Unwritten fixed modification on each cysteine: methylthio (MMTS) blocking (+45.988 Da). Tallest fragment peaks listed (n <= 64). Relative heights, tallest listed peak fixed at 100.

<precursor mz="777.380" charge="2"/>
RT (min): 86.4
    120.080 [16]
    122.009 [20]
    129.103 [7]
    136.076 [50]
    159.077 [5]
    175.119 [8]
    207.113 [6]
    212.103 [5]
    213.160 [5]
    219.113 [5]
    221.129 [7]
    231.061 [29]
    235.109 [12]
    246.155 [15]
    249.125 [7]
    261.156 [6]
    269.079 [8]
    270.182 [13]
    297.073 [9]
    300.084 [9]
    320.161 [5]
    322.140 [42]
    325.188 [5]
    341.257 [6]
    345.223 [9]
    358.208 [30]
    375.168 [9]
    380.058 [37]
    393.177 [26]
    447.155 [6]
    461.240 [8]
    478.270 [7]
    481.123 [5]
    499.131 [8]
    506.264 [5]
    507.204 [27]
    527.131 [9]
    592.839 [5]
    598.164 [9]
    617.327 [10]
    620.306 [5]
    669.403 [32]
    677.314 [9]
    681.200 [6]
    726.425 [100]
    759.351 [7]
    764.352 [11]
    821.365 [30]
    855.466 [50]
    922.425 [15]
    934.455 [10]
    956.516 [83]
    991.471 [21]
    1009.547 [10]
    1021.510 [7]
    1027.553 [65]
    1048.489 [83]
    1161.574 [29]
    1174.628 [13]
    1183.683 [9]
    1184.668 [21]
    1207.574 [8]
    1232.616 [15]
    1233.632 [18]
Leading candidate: SAYALGGLGSGICPNK (99%)
Share of listed intensity explained: 37%; Protein match: Carbamoyl-phosphate synthase [ammonia], mitochondrial (Cps1, P07756); Neutral mass: 1552.745 Da
Assignments:
    120.080 [16] [?]
    122.009 [20] [?]
    129.103 [7] [y1-H2O]
    136.076 [50] [imm(Y)]
    159.077 [5] [b2]
    175.119 [8] [?]
    207.113 [6] [?]
    212.103 [5] [?]
    213.160 [5] [?]
    219.113 [5] [?]
    221.129 [7] [?]
    231.061 [29] [?]
    235.109 [12] [?]
    246.155 [15] [?]
    249.125 [7] [?]
    261.156 [6] [y2]
    269.079 [8] [?]
    270.182 [13] [?]
    297.073 [9] [?]
    300.084 [9] [?]
    320.161 [5] [?]
    322.140 [42] [b3]
    325.188 [5] [?]
    341.257 [6] [?]
    345.223 [9] [?]
    358.208 [30] [y3]
    375.168 [9] [b4-H2O]
    380.058 [37] [?]
    393.177 [26] [b4]
    447.155 [6] [?]
    461.240 [8] [?]
    478.270 [7] [a5]
    481.123 [5] [?]
    499.131 [8] [?]
    506.264 [5] [b5]
    507.204 [27] [y4]
    527.131 [9] [?]
    592.839 [5] [?]
    598.164 [9] [?]
    617.327 [10] [?]
    620.306 [5] [b7]
    669.403 [32] [?]
    677.314 [9] [y6]
    681.200 [6] [?]
    726.425 [100] [?]
    759.351 [7] [?]
    764.352 [11] [y7]
    821.365 [30] [y8]
    855.466 [50] [?]
    922.425 [15] [?]
    934.455 [10] [b11]
    956.516 [83] [?]
    991.471 [21] [y10]
    1009.547 [10] [?]
    1021.510 [7] [?]
    1027.553 [65] [?]
    1048.489 [83] [y11]
    1161.574 [29] [y12]
    1174.628 [13] [?]
    1183.683 [9] [?]
    1184.668 [21] [?]
    1207.574 [8] [?]
    1232.616 [15] [y13]
    1233.632 [18] [?]

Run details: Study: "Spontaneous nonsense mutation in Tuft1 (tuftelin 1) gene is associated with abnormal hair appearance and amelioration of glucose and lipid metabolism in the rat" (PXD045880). The analysed material came from Rattus norvegicus. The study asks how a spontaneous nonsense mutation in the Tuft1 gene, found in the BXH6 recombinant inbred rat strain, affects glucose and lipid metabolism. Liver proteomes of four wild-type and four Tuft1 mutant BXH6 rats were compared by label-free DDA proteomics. Recorded for this sample: strain: BXH6 recombinant inbred; material: liver; genotype: wild type. For digestion, trypsin was used. Mass spectrometer: Orbitrap Exploris 480. Fragmentation method: HCD.